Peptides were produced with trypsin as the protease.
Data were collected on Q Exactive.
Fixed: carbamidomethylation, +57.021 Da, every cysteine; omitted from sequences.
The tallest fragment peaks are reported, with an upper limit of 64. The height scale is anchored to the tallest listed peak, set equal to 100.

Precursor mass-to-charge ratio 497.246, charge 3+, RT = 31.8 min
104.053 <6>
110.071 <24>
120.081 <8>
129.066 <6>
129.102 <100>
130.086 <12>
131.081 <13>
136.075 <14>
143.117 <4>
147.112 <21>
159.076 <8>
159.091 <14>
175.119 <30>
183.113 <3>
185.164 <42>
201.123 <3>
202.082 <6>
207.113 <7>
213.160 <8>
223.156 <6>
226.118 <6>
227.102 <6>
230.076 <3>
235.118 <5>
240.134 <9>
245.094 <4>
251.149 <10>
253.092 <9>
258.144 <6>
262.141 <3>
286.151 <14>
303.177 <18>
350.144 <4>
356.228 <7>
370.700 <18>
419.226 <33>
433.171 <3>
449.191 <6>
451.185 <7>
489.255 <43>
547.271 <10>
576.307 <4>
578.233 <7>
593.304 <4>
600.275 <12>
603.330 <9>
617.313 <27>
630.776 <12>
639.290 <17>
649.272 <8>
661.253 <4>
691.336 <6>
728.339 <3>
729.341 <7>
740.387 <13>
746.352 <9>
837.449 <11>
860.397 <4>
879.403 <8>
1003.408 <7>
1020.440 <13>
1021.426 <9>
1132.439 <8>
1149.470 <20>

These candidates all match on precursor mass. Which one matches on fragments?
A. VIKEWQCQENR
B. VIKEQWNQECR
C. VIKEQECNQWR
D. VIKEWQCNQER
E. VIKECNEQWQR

E = VIKECNEQWQR. The number of matched b and y ions is 5 for A, 5 for B, 6 for C, 5 for D and 9 for E.

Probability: 99%
Marked peaks:
| m/z | ion |
|---|---|
| 159.091 | immonium W |
| 175.119 | y1 |
| 185.164 | a2 |
| 213.160 | b2 |
| 286.151 | y2-NH3 |
| 303.177 | y2 |
| 489.255 | y3 |
| 617.313 | y4 |
| 630.776 | y9-NH3++ |
| 639.290 | y9++ |
| 728.339 | y5-H2O |
| 746.352 | y5 |
| 860.397 | y6 |
| 1003.408 | y7-NH3 |
| 1132.439 | y8-NH3 |
| 1149.470 | y8 |